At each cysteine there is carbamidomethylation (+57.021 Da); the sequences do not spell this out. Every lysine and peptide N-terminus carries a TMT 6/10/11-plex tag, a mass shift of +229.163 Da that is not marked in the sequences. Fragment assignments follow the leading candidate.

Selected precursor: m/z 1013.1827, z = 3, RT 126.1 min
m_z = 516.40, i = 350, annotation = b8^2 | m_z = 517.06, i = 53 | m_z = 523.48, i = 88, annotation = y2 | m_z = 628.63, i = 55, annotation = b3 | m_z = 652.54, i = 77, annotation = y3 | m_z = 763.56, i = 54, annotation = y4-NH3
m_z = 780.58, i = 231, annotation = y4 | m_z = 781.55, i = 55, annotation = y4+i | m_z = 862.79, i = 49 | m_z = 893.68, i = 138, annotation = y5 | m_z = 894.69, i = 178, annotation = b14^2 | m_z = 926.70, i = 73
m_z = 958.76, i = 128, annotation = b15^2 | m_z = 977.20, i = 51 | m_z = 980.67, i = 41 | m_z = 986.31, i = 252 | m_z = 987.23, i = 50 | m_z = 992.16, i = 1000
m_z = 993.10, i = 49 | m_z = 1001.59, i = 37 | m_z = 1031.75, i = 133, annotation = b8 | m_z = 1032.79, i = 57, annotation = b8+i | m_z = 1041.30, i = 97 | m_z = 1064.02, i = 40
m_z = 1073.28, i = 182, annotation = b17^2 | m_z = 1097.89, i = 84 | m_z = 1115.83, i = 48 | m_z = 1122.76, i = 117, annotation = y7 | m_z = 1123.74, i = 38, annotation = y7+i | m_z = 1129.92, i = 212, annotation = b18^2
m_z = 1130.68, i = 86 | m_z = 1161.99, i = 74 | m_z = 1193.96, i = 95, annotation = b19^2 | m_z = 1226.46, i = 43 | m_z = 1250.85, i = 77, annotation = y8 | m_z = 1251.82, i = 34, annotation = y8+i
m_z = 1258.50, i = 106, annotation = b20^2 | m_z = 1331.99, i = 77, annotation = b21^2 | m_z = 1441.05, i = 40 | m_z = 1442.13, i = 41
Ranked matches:
  RIEGGSSN(deam)VFSM(ox)FEQTQIQEFK: high, 95%
Modifications: deamidation on N8 and oxidation on M12; Theoretical neutral mass: 3036.5268 Da; Precursor mass error: -0.2 ppm; Intensity explained: 53%; Observed mass: 3036.526 Da; Stretches of unproven order: R1-E3, G4-N8, V9-E14, T16-Q17

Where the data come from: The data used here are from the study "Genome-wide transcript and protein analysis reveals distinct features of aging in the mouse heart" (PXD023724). The specimen is from Mus musculus. Conditions of this sample: strain: Diversity Outbred; material: heart; mixed in run: 10 mice of ages 6, 12 and 18 months, both sexes. For digestion, trypsin was used. Acquisition details: instrument Orbitrap Fusion, fragmentation CID. Low-resolution MS/MS; allow 0.5 m/z on fragment masses.